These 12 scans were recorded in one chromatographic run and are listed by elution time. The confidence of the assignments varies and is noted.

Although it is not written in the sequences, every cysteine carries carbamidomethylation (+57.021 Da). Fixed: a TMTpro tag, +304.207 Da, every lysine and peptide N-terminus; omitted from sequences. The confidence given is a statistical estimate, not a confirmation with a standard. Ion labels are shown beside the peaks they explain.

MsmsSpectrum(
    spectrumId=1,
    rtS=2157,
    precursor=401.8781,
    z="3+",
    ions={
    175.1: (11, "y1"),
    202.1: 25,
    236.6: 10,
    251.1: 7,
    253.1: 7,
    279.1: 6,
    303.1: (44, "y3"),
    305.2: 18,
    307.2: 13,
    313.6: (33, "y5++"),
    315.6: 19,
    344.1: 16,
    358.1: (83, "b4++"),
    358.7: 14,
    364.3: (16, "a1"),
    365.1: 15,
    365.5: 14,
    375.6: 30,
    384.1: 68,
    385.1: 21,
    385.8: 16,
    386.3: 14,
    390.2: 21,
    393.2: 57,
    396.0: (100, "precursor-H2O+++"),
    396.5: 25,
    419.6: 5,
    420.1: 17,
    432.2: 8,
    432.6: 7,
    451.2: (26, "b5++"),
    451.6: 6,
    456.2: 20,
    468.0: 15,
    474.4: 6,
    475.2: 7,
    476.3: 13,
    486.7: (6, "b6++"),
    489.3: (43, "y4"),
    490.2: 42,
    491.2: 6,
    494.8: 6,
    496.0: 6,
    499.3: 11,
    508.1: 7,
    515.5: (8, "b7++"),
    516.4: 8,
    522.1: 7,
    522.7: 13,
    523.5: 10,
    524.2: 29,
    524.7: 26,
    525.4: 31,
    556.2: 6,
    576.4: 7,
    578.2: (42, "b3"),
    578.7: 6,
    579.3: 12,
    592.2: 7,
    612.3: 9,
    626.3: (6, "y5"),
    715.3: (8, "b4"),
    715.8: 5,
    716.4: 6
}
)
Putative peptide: SGEHWAGR
Assignment confidence: firm, 98%
Molecular formula: C46[13C]7H79N15[15N]2O15; Theoretical neutral mass: 1202.6117 Da; Mass error: +0.6 ppm; Share of listed intensity explained: 35%; Measured neutral mass: 1202.612 Da

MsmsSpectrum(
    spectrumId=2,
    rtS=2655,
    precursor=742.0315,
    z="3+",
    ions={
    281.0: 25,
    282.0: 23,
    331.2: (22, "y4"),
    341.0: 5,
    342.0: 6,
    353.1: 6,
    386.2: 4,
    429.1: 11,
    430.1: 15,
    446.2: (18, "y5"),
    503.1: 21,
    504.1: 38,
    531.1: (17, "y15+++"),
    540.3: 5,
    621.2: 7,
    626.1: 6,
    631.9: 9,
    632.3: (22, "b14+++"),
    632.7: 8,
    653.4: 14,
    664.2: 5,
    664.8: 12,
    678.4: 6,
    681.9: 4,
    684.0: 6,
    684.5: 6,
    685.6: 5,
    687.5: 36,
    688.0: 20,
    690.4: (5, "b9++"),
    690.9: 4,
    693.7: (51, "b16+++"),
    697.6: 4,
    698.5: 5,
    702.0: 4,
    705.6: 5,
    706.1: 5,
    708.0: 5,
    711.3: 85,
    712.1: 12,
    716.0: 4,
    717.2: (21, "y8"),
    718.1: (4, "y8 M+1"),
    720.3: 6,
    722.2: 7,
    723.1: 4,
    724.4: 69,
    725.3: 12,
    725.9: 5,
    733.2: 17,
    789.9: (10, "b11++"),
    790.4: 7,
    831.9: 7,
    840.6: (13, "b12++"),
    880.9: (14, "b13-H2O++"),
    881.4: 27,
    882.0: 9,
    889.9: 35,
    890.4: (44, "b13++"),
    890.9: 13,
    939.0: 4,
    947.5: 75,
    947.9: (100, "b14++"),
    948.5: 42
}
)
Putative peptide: AEEHLTQEHQATVDPSAG
Assignment confidence: good, 90%
Molecular formula: C87[13C]7H147N25[15N]2O35; Theoretical neutral mass: 2223.0728 Da; Mass error: -0.1 ppm; Share of listed intensity explained: 31%; Measured neutral mass: 2223.073 Da

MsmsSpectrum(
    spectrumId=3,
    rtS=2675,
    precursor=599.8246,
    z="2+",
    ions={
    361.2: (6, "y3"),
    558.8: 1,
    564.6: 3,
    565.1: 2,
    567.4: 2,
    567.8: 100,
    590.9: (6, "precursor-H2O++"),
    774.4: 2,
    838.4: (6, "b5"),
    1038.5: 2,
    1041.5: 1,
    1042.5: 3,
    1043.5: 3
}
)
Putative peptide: GTM(ox)LDVSR
Assignment confidence: tentative, 60%
Close rivals: anything else [tentative, 40%]
Measured neutral mass: 1197.635 Da

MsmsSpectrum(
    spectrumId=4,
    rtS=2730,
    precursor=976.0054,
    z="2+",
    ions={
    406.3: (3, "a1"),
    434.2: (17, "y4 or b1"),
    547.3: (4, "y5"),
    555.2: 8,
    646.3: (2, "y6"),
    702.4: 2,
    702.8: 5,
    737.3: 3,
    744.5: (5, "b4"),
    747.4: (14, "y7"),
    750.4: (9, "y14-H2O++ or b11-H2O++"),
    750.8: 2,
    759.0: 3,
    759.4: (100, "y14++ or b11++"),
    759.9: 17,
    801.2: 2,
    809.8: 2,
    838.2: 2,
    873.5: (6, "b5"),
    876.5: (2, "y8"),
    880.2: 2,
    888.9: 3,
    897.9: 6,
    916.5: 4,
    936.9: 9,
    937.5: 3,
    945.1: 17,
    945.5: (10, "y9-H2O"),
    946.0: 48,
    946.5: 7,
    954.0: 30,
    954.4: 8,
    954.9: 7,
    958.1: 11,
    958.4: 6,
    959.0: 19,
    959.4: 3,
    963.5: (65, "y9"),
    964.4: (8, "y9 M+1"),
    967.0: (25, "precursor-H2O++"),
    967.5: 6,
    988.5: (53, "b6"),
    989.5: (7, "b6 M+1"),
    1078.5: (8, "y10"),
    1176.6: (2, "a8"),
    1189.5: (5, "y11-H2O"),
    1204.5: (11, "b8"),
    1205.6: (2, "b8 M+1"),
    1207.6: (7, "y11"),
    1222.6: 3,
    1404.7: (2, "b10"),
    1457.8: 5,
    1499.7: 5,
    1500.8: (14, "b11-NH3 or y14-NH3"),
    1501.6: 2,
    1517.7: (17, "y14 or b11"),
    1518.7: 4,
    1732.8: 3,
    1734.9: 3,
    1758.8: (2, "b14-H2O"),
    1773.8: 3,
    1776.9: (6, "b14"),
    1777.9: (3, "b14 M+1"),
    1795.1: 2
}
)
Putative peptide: EPGREDSETVLTGTR
Assignment confidence: firm, 99%
Molecular formula: C74[13C]7H136N22[15N]2O31; Theoretical neutral mass: 1949.9979 Da; Mass error: -0.8 ppm; Share of listed intensity explained: 61%; Measured neutral mass: 1949.996 Da

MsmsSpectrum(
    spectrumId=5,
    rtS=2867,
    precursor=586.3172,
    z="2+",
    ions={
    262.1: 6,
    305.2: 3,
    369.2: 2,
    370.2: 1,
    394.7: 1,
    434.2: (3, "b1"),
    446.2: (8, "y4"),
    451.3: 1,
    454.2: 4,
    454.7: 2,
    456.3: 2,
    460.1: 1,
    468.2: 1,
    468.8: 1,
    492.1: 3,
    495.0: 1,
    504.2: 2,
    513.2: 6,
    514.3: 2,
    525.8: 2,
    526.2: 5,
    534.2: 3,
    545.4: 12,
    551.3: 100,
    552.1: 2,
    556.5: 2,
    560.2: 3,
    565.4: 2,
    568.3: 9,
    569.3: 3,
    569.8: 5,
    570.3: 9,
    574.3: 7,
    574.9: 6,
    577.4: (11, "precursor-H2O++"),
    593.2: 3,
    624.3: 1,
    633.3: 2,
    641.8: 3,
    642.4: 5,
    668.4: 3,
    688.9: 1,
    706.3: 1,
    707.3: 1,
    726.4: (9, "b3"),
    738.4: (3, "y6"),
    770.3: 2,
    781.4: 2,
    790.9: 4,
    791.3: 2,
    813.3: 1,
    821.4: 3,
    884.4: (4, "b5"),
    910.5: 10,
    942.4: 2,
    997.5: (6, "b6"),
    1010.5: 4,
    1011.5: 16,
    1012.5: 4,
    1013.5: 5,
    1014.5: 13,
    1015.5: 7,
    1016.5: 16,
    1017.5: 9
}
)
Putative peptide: EYESALR
Assignment confidence: good, 90%
Molecular formula: C45[13C]7H83N11[15N]2O17; Theoretical neutral mass: 1170.6205 Da; Mass error: -0.6 ppm; Share of listed intensity explained: 12%; Measured neutral mass: 1170.620 Da

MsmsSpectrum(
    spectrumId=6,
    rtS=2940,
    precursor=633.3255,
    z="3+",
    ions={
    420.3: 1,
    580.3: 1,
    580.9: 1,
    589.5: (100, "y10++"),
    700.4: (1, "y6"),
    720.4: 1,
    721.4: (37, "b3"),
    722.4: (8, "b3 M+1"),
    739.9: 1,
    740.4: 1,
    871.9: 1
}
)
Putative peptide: DWDPSHRPPPAYR
Assignment confidence: good, 90%
Molecular formula: C80[13C]7H125N23[15N]2O23; Theoretical neutral mass: 1896.9556 Da; Mass error: -0.5 ppm; Share of listed intensity explained: 95%; Measured neutral mass: 1896.955 Da

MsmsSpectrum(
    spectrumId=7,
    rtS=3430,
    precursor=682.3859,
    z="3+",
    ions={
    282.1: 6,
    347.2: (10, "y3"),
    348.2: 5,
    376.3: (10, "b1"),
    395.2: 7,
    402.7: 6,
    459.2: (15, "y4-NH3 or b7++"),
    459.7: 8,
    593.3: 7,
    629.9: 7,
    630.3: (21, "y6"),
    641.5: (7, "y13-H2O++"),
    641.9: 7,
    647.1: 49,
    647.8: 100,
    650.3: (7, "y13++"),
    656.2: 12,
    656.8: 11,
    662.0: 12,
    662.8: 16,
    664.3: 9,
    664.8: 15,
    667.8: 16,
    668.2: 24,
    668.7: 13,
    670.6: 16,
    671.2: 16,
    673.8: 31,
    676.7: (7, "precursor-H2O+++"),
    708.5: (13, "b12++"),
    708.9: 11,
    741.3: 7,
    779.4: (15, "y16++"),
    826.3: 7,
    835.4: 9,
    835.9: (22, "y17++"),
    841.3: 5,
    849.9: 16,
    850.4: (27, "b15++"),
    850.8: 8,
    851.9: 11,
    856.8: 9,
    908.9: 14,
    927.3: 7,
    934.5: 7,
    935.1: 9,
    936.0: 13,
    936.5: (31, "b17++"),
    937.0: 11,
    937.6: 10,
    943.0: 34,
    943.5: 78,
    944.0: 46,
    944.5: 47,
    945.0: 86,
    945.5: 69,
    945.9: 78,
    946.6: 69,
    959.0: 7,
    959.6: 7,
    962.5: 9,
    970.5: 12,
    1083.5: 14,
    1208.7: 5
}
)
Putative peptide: AIGTVNGLATGRPGETAR
Assignment confidence: firm, 99%
Molecular formula: C80[13C]7H150N26[15N]2O28; Theoretical neutral mass: 2044.1350 Da; Mass error: +0.4 ppm; Share of listed intensity explained: 14%; Measured neutral mass: 2044.136 Da

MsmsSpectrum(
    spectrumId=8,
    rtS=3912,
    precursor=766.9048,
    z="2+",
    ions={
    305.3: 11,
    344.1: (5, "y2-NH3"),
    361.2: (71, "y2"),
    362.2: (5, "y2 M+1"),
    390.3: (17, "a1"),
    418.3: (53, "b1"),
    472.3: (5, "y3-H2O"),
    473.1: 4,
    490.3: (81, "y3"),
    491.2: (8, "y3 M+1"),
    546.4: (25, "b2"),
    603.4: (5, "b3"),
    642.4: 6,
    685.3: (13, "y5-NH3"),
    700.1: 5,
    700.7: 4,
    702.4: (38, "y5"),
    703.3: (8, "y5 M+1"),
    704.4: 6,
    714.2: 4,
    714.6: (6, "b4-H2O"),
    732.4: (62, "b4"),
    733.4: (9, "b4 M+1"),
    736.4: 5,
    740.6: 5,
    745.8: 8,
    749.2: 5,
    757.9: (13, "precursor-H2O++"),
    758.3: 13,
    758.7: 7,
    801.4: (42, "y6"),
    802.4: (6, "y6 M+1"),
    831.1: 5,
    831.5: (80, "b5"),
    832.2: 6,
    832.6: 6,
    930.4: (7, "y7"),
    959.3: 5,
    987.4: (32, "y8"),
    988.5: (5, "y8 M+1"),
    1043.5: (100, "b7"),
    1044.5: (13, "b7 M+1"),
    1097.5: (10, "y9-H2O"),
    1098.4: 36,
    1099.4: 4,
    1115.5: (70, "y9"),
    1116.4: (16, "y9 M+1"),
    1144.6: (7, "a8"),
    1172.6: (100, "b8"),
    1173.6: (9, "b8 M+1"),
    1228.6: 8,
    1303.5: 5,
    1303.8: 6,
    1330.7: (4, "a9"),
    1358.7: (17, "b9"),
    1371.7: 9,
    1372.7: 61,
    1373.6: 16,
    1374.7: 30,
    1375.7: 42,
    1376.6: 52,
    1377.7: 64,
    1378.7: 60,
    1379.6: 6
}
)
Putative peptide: IQGEVPDEWR
Assignment confidence: firm, 99%
Molecular formula: C62[13C]7H106N16[15N]2O21; Theoretical neutral mass: 1531.7955 Da; Mass error: -0.3 ppm; Share of listed intensity explained: 65%; Measured neutral mass: 1531.795 Da

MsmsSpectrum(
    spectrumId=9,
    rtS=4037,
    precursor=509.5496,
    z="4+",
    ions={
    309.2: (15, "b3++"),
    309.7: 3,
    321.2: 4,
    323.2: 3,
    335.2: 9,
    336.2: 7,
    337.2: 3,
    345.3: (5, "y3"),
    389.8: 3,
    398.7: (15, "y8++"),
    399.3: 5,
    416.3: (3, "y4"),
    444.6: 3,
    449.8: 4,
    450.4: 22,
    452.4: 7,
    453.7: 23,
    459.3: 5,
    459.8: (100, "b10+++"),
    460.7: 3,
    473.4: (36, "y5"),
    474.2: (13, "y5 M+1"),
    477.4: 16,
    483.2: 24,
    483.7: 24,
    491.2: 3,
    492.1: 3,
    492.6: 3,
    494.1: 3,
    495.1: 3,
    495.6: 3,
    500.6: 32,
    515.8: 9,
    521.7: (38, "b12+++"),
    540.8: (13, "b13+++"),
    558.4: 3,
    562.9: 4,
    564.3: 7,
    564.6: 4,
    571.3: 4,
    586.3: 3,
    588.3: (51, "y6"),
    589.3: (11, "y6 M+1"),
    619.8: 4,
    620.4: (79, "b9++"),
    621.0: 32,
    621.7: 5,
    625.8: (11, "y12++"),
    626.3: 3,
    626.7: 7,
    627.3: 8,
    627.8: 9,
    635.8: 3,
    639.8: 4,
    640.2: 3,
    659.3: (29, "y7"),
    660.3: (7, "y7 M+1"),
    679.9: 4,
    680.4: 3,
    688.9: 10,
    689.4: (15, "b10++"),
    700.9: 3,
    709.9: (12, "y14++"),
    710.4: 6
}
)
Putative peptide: VGRPALLLDHADGALGR
Assignment confidence: firm, 99%
Molecular formula: C83[13C]7H152N26[15N]2O25; Theoretical neutral mass: 2034.1659 Da; Mass error: +1.7 ppm; Share of listed intensity explained: 56%; Measured neutral mass: 2034.169 Da

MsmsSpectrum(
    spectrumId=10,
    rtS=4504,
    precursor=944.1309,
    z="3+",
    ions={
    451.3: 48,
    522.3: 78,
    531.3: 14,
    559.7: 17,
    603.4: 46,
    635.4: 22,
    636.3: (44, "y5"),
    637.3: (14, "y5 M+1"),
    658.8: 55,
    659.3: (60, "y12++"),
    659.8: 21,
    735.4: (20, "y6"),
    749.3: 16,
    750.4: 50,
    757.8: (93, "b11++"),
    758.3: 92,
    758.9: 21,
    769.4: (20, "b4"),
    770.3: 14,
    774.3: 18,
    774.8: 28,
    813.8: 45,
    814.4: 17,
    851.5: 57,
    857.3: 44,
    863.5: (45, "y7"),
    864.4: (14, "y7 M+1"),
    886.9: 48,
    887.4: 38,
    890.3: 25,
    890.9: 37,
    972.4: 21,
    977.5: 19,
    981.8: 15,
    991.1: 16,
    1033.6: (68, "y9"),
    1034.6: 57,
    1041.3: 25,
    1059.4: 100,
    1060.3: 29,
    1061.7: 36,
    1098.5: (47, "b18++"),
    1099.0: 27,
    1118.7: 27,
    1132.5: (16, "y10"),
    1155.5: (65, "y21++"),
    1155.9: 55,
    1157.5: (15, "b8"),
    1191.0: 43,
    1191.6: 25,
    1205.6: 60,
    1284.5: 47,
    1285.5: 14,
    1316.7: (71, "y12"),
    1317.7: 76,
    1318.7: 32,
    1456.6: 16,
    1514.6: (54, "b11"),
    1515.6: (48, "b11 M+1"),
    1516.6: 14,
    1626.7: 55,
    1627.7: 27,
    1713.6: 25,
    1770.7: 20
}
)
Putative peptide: SETFSTAEDNQPSVGIQVFQGER
Assignment confidence: good, 90%
Molecular formula: C115[13C]7H189N31[15N]2O44; Theoretical neutral mass: 2829.3742 Da; Mass error: -1.2 ppm; Share of listed intensity explained: 29%; Measured neutral mass: 2829.371 Da

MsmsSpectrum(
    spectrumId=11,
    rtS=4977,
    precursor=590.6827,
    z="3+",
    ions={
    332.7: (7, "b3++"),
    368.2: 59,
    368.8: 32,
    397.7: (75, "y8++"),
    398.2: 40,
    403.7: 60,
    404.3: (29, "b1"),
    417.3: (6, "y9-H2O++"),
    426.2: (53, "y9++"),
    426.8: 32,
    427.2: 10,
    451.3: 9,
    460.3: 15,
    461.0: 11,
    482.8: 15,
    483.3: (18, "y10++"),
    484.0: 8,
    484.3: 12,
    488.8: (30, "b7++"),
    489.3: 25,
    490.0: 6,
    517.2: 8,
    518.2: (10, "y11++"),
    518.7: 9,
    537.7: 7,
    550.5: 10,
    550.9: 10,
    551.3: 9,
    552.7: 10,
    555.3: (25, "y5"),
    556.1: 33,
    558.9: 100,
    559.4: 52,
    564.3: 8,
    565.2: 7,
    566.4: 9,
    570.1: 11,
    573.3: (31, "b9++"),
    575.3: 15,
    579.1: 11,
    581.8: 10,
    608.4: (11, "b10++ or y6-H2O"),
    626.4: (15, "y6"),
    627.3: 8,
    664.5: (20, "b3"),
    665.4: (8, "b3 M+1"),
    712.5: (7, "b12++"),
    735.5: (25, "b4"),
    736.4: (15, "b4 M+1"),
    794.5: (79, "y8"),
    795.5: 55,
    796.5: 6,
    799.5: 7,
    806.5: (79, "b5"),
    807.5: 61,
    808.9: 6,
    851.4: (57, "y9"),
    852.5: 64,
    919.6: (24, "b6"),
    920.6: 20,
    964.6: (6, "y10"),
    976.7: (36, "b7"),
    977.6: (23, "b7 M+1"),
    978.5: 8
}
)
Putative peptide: VFLAALGPAAAHTAR
Assignment confidence: firm, 99%
Molecular formula: C75[13C]7H133N21[15N]2O20; Theoretical neutral mass: 1769.0273 Da; Mass error: -0.6 ppm; Share of listed intensity explained: 44%; Measured neutral mass: 1769.026 Da

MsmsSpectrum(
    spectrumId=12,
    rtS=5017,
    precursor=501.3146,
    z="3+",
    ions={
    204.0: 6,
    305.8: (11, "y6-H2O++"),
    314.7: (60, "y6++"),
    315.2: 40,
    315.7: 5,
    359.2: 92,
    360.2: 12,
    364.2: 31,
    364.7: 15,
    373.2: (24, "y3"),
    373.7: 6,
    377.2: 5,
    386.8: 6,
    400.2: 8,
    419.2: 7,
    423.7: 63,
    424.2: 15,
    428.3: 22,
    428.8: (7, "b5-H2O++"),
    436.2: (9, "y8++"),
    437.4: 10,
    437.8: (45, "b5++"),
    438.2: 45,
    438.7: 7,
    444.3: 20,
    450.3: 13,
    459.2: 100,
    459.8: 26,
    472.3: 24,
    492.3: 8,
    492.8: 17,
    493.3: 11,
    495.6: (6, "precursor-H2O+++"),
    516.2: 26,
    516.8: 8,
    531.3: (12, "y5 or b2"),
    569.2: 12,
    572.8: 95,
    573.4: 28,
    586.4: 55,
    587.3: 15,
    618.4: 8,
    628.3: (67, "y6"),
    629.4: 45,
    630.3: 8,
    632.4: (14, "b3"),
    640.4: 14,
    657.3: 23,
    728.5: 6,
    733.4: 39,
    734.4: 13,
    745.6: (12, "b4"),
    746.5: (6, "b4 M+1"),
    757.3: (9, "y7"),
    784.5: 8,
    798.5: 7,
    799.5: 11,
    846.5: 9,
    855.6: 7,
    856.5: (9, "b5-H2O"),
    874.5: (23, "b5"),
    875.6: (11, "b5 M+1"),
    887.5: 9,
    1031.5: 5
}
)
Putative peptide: LLTLEPGTVVR
Assignment confidence: good, 90%
Molecular formula: C62[13C]7H121N15[15N]2O19; Theoretical neutral mass: 1500.9200 Da; Mass error: +1.3 ppm; Share of listed intensity explained: 23%; Measured neutral mass: 1500.922 Da

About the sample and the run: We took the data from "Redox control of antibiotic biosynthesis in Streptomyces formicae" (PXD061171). The sample was obtained from Streptomyces formicae. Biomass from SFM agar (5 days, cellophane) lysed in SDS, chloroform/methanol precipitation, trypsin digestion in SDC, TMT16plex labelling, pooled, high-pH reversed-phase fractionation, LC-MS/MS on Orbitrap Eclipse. Conditions of this sample: material: whole-cell biomass; medium: SFM agar; time: 5 days growth. Digestion protease: trypsin. Measured on Orbitrap Eclipse (CID). Low-resolution MS/MS; allow 0.5 m/z on fragment masses.